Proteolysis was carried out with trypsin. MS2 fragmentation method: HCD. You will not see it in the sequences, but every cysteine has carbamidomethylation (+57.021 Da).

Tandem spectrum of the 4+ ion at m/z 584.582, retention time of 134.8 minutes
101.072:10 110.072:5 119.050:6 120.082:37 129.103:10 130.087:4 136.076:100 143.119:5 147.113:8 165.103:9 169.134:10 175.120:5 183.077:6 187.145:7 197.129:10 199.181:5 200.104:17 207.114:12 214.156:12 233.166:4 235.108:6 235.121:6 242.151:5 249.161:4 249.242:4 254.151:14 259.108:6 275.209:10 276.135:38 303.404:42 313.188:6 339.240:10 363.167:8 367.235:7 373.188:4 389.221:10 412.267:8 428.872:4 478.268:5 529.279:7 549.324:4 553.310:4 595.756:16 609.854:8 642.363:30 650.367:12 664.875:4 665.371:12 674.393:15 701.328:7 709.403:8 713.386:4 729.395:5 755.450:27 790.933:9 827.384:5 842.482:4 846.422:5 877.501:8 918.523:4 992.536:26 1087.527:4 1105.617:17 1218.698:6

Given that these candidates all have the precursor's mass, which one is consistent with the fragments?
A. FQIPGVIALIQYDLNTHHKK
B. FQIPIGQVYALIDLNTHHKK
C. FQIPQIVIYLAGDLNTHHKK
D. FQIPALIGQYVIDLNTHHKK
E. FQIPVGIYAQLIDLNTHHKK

Answer: E
Ion matches (b and y): 12 for A, 13 for B, 9 for C, 11 for D and 18 for E.

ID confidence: almost certain
Annotated peaks:
mz,ion
136.08,Y immonium
276.14,b2
120.08,F immonium
642.36,b6
755.45,b7
992.54,y8
1105.62,y9
200.10,AQ internal
254.15,PVG internal
650.37,y5
214.16,QI-CO internal
665.37,y11-NH3(2+)
207.11,YA-CO internal
129.10,y1-H2O
389.22,b3
275.21,y2
169.13,PV-CO internal
101.07,Q immonium
197.13,PV internal
790.93,y13(2+)
709.40,y12(2+)
412.27,y3
877.50,y7
363.17,YAQ internal
609.85,y10(2+)
147.11,y1
367.24,IPVG internal
235.11,YA internal
313.19,AQL internal
1218.70,y10
259.11,b2-NH3
242.15,QI internal
110.07,H immonium
918.52,b8
664.88,y11-H2O(2+)
553.31,y9(2+)
130.09,y1-NH3
549.32,y4